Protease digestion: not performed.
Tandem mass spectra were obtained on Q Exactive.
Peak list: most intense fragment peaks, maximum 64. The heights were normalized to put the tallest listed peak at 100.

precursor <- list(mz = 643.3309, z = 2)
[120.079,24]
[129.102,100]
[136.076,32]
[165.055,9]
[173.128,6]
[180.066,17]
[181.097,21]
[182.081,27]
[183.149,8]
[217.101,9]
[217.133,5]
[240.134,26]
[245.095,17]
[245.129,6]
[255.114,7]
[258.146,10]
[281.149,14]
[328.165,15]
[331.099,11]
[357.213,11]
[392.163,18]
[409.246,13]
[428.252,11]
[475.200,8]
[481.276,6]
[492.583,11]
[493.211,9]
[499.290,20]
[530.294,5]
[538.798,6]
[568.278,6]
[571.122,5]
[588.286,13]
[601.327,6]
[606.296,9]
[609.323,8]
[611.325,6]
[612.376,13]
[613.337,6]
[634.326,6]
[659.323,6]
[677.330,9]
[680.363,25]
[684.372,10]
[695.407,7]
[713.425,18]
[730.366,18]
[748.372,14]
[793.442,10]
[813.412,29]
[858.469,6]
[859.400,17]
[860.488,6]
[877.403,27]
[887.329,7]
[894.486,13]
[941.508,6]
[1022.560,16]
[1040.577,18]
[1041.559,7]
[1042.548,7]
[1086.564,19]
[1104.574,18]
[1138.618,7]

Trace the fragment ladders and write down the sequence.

A precursor at m/z 643.3309 with charge 2+ means a neutral mass of 1284.647 Da.

y series read C-terminus first; origin at water plus a proton (19.018):
y1 182.081: +163.063 = Y
y2 281.149: +99.068 = V
y3 409.246: +128.097 = K
y5 609.323: +200.077 = a gap that fits A + E, or C + P (order open)
y6 680.363: +71.040 = A
y7 793.442: +113.079 = L/I
y8 894.486: +101.044 = T
y9 1041.559: +147.073 = F
y10 1138.618: +97.059 = P
Mass difference, last y ion to MH+: 147.04 = M(+15.99)

b ions: N-terminus first, starting mass one proton (1.007):
b2 245.095: +244.088 = a gap that fits D + E, or M(+15.99) + P (order open)
b3 392.163: +147.068 = F
b4 493.211: +101.048 = T
b5 606.296: +113.085 = L/I
b6 677.330: +71.034 = A
b7 748.372: +71.042 = A
b8 877.403: +129.031 = E
b10 1104.574: +227.171 = a gap that fits K + V (order open)
Delta mass, final b ion to full peptide (MH+ minus water): 163.07 = Y

The matched peptide is M[+15.9949]PFTIAAEKVY, calculated mass 1284.642 Da. These steps cannot tell L from I.

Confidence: 0.99
Ions assigned:
- 136.076: immonium Y
- 813.412: b8-CH4SO
- 182.081: y1
- 877.403: b8
- 240.134: int EK-H2O
- 680.363: y6
- 120.079: immonium F
- 181.097: b2-CH4SO
- 1086.564: b10-H2O
- 1040.577: b10-CH4SO
- 730.366: b7-H2O
- 1104.574: b10
- 392.163: b3
- 245.095: b2
- 859.400: b8-H2O
- 328.165: b3-CH4SO
- 748.372: b7
- 281.149: y2
- 409.246: y3
- 588.286: b5-H2O
- 894.486: y8
- 357.213: int EKV
- 428.252: int AEKV
- 793.442: y7
- 258.146: int EK
- 684.372: b7-CH4SO
- 677.330: b6
- 217.101: a2
- 493.211: b4
- 606.296: b5
- 475.200: b4-H2O
- 609.323: y5
- 1138.618: y10
- 1041.559: y9
- 245.129: int PF
- 613.337: b6-CH4SO
- 611.325: precursor-CH4SO 2+
- 634.326: precursor-H2O 2+
- 659.323: b6-H2O
- 941.508: b9-CH4SO
- 530.294: int PFTIA
- 217.133: int PF-CO